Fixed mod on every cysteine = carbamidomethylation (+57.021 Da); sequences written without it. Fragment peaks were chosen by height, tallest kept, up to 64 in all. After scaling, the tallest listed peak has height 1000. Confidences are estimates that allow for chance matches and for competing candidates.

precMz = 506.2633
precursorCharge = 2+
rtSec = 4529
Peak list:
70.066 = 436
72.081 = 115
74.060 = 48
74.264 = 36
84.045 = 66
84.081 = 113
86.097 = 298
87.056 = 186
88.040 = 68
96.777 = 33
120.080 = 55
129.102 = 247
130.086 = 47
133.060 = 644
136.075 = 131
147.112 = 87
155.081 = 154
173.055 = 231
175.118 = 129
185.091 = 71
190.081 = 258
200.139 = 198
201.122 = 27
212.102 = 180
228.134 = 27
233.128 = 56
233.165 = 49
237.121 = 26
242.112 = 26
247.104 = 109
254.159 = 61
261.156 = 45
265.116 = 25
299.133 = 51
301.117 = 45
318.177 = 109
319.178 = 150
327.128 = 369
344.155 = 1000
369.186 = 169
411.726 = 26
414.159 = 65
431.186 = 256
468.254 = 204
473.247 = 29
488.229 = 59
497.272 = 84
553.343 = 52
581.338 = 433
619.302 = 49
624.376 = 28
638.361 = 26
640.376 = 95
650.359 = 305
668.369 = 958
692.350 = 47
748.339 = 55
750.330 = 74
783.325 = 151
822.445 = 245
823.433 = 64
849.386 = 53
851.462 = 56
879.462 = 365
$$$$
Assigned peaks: 70.066 immonium P | 72.081 immonium V | 86.097 immonium L/I | 87.056 immonium N | 88.040 immonium D | 133.060 y_1 | 155.081 internal PG | 173.055 y_2-NH3 | 185.091 internal SP | 190.081 y_2 | 201.122 internal IS | 212.102 internal PGG | 242.112 internal SPG | 247.104 y_3 | 254.159 b_2 | 299.133 internal SPGG | 327.128 y_4-NH3 | 344.155 y_4 | 369.186 b_3 | 411.726 b_8^2+ | 414.159 y_5-NH3 | 431.186 y_5 | 468.254 b_4 | 553.343 a_5 | 581.338 b_5 | 640.376 a_6 | 650.359 b_6-H2O | 668.369 b_6 | 822.445 b_8 | 879.462 b_9
Candidate: RPDVISPGGN - 0.99
Calculated monoisotopic mass: 1010.5145 Da | Error: -2.4 ppm | Bonds covered: 8 of 9 | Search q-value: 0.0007 | Neutral mass: 1010.512 Da | Cleavage: one end was not made by the enzyme

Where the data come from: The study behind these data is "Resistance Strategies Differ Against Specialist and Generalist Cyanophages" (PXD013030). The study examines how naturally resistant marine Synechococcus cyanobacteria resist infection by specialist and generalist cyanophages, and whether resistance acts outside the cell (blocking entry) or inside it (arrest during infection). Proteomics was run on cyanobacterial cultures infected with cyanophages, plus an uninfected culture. Recorded for this sample: organism: Synechococcus; treatment: cyanophage infection. The peptides result from digestion with trypsin. These are HCD spectra acquired on Q Exactive.